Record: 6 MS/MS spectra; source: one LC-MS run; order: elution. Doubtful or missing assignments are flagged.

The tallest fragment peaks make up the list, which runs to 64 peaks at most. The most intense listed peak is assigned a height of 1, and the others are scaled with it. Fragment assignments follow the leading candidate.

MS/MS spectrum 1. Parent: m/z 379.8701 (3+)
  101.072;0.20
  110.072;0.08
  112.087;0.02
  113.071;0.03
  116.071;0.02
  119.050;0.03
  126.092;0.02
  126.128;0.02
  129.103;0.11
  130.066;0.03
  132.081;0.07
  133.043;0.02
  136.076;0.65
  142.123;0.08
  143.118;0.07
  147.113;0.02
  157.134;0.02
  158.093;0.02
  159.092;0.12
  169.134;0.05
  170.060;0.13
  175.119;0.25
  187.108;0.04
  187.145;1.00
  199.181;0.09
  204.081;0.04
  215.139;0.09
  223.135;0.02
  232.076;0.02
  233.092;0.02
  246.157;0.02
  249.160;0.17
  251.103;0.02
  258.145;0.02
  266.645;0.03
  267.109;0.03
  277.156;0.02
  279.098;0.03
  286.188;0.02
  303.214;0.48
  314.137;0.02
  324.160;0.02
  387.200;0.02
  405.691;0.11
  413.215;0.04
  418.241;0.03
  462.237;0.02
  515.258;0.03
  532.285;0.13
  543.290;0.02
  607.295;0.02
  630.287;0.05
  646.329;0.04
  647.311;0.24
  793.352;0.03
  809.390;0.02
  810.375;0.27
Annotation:
175.119 y1 +R
303.214 y2 +K
418.241 y3 +D
647.311 y5 +GD(cam)
324.160 y5(2+)
810.375 y6 +Y
405.691 y6(2+)
462.237 y7(2+) +I
215.139 b2 +TL
158.093 y1-NH3
286.188 y2-NH3
630.287 y5-NH3
793.352 y6-NH3
187.145 a2
249.160 internal-IY-CO
277.156 internal-IY
112.087 R-NH3 immonium
136.076 Y immonium
Peptide: TLIYGD(cam)DKR (moderate, 65%) / none of these (very low, 35%)
Observed mass: 1136.588 Da

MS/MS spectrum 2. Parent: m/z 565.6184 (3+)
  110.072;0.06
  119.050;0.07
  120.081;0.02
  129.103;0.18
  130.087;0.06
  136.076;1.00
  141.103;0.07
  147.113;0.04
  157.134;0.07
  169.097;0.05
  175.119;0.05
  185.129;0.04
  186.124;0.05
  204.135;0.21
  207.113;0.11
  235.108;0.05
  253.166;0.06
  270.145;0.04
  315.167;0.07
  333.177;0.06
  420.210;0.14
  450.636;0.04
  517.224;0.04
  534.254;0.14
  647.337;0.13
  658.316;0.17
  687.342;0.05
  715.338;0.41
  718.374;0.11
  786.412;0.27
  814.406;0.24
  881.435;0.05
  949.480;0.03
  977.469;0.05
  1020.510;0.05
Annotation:
147.113 y1 +K
333.177 y2 +E(cam)
420.210 y3 +S
534.254 y4 +N
647.337 y5 +L
718.374 y6 +A
881.435 y7 +Y
658.316 b6
715.338 b7 +G
814.406 b8 +V
977.469 b9 +Y
129.103 y1-H2O
130.087 y1-NH3
315.167 y2-H2O
517.224 y4-NH3
1020.510 y9-NH3
253.166 b2-NH3
687.342 a7
786.412 a8
949.480 a9
157.134 internal-AL-CO
185.129 internal-AL
207.113 internal-YA-CO
235.108 internal-YA
136.076 Y immonium
Peptide: LRSEGDGVYALNSE(cam)K (moderate, 65%) / LRSEGDGVYALNSEK(cam) (very low, 5%) / none of these (very low, 30%)
The site of the modification is ambiguous.
Observed mass: 1693.833 Da

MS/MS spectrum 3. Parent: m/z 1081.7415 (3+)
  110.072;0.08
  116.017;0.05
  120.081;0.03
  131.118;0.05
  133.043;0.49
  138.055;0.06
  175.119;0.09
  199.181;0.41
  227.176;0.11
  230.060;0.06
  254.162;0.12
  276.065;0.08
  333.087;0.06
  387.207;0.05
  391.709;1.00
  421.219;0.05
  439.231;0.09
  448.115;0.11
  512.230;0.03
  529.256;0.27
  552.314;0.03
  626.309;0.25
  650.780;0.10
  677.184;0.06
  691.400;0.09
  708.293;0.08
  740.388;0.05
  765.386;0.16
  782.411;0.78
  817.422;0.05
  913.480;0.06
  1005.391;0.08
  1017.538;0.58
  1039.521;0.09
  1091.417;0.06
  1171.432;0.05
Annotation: none
Peptide: none found
Observed mass: 3242.203 Da

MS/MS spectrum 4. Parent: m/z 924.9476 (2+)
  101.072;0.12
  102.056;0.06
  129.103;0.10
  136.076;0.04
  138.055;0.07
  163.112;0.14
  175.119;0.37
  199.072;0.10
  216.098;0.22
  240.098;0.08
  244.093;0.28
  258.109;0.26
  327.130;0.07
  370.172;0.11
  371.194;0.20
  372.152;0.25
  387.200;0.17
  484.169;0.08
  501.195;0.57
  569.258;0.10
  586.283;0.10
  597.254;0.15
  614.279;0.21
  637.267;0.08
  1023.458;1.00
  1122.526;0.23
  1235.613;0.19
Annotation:
175.119 y1 +R
387.200 y3 +PD
1023.458 y9
1122.526 y10 +V
1235.613 y11 +L
244.093 b2 +(cam)-GE
372.152 b3 +Q
501.195 b4 +E
614.279 b5 +L
370.172 y3-NH3
484.169 b4-NH3
597.254 b5-NH3
216.098 a2
586.283 a5
240.098 internal-EQ-H2O
258.109 internal-EQ
371.194 internal-QEL
637.267 internal-PMSSAY
101.072 Q immonium
102.056 E immonium
136.076 Y immonium
Peptide: (cam)-GEQELLVPMSSAYPDR (moderate, 65%) / GE(cam)QELLVPMSSAYPDR (very low, 10%) / none of these (very low, 25%)
The site of the modification is ambiguous.
Observed mass: 1847.881 Da

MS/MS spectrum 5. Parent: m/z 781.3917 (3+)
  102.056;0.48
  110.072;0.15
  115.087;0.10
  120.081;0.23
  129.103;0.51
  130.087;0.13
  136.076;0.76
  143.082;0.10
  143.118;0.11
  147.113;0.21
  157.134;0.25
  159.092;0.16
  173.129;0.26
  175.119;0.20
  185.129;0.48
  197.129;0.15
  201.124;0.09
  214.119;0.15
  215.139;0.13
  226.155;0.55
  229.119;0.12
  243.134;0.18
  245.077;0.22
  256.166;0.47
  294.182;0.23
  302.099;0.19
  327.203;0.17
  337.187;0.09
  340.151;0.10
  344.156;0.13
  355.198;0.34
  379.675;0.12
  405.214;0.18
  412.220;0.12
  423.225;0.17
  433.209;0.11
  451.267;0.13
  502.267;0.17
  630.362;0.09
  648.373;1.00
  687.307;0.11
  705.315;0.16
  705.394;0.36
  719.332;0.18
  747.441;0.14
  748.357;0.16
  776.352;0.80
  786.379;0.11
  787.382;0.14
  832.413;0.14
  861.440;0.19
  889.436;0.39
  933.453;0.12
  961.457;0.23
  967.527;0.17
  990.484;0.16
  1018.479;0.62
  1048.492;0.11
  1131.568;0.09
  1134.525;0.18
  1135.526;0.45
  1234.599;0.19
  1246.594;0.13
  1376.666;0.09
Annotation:
147.113 y1 +K
294.182 y2 +F
423.225 y3 +E
648.373 y5 +PK
747.441 y6 +V
967.527 y8 +GY
705.315 b5
776.352 b6 +A
889.436 b7 +L
1018.479 b8 +E
1131.568 b9 +L
1246.594 b10 +D
129.103 y1-H2O
130.087 y1-NH3
405.214 y3-H2O
630.362 y5-H2O
687.307 b5-H2O
344.156 b5-H2O(2+)
379.675 b6-H2O(2+)
748.357 a6
861.440 a7
990.484 a8
302.099 internal-DEG
337.187 internal-PKE-H2O
355.198 internal-PKE
502.267 internal-PKEF
102.056 E immonium
120.081 F immonium
136.076 Y immonium
Peptide: (cam)-RPC(cam)FSALELDEGYVPKEFK (very low, 35%) / none of these (moderate, 65%)
Observed mass: 2341.153 Da

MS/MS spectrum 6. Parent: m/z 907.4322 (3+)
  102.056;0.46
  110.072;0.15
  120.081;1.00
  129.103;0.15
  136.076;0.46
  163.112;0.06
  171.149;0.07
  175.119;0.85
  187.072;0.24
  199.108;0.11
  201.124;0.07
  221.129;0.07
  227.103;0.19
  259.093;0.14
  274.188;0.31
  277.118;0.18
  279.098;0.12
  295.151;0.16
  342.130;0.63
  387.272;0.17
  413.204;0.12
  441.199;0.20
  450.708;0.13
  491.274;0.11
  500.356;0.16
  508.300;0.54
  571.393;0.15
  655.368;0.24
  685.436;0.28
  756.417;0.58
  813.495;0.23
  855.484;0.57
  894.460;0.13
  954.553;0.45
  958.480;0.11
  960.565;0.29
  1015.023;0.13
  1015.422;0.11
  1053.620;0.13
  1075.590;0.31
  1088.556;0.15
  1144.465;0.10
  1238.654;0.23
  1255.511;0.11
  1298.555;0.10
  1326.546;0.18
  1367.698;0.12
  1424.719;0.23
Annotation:
175.119 y1 +R
508.300 y4 +PVH
655.368 y5 +F
756.417 y6 +T
855.484 y7 +V
954.553 y8 +V
1053.620 y9 +V
958.480 y17(2+)
1015.023 y18(2+) +L
1088.556 y19(2+) +F
187.072 b2 +EG
1255.511 b11
1326.546 b12 +A
295.151 y2-NH3
491.274 y4-NH3
102.056 a1
1298.555 a12
199.108 internal-PE-CO
201.124 internal-VT
227.103 internal-PE
342.130 internal-PED
441.199 internal-PEDV
110.072 H immonium
120.081 F immonium
Peptide: EGDDQFLEVAEAPEDVVVTFPVHR with a sodium ion in place of a proton (+21.982 Da) (unlocalised) (high, 90%)
Observed mass: 2719.275 Da

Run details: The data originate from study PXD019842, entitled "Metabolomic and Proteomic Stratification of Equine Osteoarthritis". Species sampled: Equus caballus. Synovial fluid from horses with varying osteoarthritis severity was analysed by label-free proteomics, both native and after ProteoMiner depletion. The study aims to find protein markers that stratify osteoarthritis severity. The digest was prepared with trypsin. MS used: Q Exactive.